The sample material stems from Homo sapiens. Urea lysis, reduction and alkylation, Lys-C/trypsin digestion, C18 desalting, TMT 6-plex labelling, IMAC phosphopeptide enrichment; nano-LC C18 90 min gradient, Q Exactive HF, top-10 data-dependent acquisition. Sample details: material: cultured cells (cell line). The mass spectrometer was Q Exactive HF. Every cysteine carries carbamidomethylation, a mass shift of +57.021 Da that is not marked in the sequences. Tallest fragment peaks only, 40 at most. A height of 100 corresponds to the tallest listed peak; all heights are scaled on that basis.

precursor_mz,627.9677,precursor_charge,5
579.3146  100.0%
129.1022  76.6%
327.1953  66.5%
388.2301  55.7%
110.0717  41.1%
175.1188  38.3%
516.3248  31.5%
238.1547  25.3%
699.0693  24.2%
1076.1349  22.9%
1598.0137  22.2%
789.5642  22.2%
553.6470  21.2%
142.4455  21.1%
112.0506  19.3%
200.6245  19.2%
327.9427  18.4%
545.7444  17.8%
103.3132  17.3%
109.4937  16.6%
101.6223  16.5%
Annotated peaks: nothing assigned
Match: not identified
Neutral mass: 3134.802 Da